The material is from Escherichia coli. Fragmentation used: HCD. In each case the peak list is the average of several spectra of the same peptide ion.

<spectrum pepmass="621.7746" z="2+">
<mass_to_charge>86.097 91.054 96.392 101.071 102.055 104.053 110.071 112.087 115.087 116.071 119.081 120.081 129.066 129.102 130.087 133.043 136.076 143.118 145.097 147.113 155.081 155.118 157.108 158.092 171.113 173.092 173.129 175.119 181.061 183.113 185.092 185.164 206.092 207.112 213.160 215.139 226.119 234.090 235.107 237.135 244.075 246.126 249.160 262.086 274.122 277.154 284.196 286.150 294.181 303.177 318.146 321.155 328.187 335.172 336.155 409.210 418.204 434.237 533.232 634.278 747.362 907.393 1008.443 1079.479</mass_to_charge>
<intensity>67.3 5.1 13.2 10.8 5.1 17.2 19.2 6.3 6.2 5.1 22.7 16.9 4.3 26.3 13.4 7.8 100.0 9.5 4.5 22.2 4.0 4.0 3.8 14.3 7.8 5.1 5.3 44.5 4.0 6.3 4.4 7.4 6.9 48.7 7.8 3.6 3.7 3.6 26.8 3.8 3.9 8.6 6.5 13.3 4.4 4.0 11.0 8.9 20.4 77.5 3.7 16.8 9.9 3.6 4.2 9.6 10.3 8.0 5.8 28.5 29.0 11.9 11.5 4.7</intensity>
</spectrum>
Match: YATC[+57.0215]LTDDQR, 99%
Modifications: carbamidomethylation on C4
Elemental formula: C50H79N15O20S
Calculated mass: 1241.5347 Da
Intensity explained: 63%
Bond coverage: 9 of 9
Residues whose order the peaks leave open: none
Labelled peaks: imm L/I = 86.10, imm Q = 101.07, imm R-NH3 = 112.09, imm C(cam) = 133.04, imm Y = 136.08, internal-AT-CO = 145.10, internal-AT-H2O = 155.08, y1-H2O = 157.11, y1-NH3 = 158.09, internal-AT = 173.09, y1 = 175.12, a2 = 207.11, internal-LT = 215.14, internal-TC[+57.0215]-CO = 234.09, b2 = 235.11, internal-TC[+57.0215]-H2O = 244.08, internal-C[+57.0215]L-CO = 246.13, internal-TC[+57.0215] = 262.09, internal-C[+57.0215]L = 274.12, y2-NH3 = 286.15, y2 = 303.18, b3-H2O = 318.15, b3 = 336.16, y3 = 418.20, y4 = 533.23, y5 = 634.28, y6 = 747.36, y7 = 907.39, y8 = 1008.44, y9 = 1079.48